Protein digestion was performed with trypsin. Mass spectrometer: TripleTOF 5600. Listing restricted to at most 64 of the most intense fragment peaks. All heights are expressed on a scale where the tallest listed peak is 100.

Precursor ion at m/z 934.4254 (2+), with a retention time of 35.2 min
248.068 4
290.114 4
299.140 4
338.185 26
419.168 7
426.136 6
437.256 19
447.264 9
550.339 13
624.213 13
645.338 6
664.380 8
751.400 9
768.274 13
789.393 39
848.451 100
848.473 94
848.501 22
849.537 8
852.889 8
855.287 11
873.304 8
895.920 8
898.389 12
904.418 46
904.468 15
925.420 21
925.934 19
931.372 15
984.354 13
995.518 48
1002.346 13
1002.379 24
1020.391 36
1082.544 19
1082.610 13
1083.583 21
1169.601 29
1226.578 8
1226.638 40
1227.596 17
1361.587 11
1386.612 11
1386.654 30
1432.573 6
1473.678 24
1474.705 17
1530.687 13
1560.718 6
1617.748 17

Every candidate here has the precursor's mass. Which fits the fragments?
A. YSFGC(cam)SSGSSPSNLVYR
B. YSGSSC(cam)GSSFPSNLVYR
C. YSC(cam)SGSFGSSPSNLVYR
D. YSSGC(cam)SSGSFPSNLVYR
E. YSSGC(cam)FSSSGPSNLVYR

Answer: B

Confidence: 0.90
Fragment ions:
m/z 290.114: b3-H2O
m/z 338.185: y2
m/z 437.256: y3
m/z 550.339: y4
m/z 624.213: b6-H2O
m/z 664.380: y5
m/z 751.400: y6
m/z 768.274: b8-H2O
m/z 848.473: y7
m/z 852.889: y16 2+
m/z 855.287: b9-H2O
m/z 873.304: b9
m/z 925.420: p-H2O 2+
m/z 995.518: y8
m/z 1002.346: b10-H2O
m/z 1020.391: b10
m/z 1082.544: y9
m/z 1169.601: y10
m/z 1226.638: y11
m/z 1386.654: y12
m/z 1473.678: y13
m/z 1560.718: y14
m/z 1617.748: y15